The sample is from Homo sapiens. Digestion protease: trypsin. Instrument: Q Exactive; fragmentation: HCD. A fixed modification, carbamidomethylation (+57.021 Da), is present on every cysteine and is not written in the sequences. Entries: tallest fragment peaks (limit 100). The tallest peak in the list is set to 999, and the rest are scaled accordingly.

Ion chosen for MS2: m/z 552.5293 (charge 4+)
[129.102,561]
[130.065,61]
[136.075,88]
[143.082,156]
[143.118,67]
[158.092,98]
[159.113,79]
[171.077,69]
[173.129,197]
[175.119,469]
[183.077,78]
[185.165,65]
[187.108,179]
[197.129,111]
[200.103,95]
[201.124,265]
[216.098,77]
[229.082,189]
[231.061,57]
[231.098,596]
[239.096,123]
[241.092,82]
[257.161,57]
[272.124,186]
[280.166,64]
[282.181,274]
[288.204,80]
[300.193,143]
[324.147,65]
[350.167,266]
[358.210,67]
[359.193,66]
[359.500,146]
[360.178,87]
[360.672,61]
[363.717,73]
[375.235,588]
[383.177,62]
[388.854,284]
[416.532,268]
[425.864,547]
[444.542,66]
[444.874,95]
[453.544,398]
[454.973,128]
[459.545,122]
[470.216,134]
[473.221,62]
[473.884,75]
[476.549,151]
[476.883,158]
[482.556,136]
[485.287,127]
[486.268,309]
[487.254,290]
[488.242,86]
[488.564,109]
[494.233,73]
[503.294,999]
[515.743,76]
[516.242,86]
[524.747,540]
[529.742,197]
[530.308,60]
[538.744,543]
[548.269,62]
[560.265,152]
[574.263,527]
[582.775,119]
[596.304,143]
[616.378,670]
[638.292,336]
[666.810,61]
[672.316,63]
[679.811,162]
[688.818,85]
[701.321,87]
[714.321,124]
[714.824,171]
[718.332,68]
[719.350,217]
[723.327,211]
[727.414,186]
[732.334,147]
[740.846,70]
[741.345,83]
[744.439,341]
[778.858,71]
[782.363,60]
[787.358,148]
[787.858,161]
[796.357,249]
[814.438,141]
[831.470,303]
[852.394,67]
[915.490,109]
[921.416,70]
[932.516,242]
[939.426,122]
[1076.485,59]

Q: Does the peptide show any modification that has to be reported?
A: No, nothing to report.

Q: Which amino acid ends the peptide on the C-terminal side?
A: The residue is arginine (R).

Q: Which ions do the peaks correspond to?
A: 175.12: y1 +R, 288.20: y2 +I, 375.24: y3 +S, 503.29: y4 +Q, 616.38: y5 +I, 744.44: y6 +Q, 831.47: y7 +S, 932.52: y8 +T, 324.15: b2 +HW, 852.39: b6, 939.43: b7 +S, 470.22: b7^2+, 1076.49: b8 +H, 538.74: b8^2+, 359.50: b8^3+, 574.26: b9^2+ +A, 383.18: b9^3+, 638.29: b10^2+ +Q, 425.86: b10^3+, 688.82: b11^2+ +T, 459.55: b11^3+, 732.33: b12^2+ +S, 488.56: b12^3+, 796.36: b13^2+ +Q, 158.09: y1-NH3, 358.21: y3-NH3, 485.29: y4-H2O, 486.27: y4-NH3, 727.41: y6-NH3, 363.72: y6-H2O^2+, 814.44: y7-NH3, 915.49: y8-NH3, 921.42: b7-H2O, 529.74: b8-H2O^2+, 679.81: b11-H2O^2+, 723.33: b12-H2O^2+, 787.36: b13-H2O^2+, 787.86: b13-NH3^2+, 548.27: parent-NH3^4+, 173.13: int. SI-CO, 200.10: int. AQ, 201.12: int. SI, 216.10: int. SQ

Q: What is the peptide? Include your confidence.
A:
1. HWREWGSHAQTSQIQSIR, 99%

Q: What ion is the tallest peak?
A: For m/z 503.294, the assignment is y4: the last 4 residues (QSIR), charge 1+.

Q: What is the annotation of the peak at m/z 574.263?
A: Assignment for m/z 574.263: b9^2+, i.e. the first 9 residues (HWREWGSHA), charge 2+.